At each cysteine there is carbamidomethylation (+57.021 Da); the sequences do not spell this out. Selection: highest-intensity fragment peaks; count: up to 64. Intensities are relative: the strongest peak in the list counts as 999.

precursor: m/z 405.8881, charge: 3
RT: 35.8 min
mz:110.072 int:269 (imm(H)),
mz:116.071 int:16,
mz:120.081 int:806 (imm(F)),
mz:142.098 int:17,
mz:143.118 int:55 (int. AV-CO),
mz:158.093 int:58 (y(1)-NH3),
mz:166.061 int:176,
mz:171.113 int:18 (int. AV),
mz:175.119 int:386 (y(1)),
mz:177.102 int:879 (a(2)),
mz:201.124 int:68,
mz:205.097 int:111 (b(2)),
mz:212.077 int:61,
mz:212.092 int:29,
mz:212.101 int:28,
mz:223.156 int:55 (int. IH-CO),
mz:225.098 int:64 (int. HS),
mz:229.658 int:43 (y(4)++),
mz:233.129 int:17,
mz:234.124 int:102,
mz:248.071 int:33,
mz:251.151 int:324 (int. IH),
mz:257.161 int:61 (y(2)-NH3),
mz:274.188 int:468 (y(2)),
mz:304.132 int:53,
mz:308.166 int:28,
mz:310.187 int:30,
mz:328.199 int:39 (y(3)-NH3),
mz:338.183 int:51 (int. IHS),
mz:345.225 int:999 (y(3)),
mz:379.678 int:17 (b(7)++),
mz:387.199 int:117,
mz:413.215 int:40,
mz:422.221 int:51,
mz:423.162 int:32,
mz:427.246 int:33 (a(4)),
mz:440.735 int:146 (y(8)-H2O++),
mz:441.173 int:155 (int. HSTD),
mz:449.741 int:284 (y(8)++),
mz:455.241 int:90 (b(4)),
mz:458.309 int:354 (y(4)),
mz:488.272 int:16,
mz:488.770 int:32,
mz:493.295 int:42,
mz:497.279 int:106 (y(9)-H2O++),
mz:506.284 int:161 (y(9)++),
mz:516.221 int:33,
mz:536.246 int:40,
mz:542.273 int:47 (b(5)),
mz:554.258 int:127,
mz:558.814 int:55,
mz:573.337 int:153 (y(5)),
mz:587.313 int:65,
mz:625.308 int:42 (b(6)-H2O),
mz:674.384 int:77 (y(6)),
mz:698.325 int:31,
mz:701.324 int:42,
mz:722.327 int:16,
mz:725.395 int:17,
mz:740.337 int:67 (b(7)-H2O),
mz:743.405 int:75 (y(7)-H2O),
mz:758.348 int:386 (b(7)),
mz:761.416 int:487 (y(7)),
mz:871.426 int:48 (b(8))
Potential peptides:
1. GFIHSTDLAVR [0.99]
Theoretical neutral mass: 1214.6408 Da | Protein's organism: Homo sapiens | Order taken from the database: G1-F2

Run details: The origin of the sample is Homo sapiens. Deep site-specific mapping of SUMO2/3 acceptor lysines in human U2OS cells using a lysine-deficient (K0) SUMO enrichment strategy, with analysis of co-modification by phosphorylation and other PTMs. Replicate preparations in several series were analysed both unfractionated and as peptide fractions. Sample conditions: strain: U2OS; material: cells; method: Q Exactive HF; fraction: F4. Proteins were cut into peptides with trypsin. Fragmented using HCD.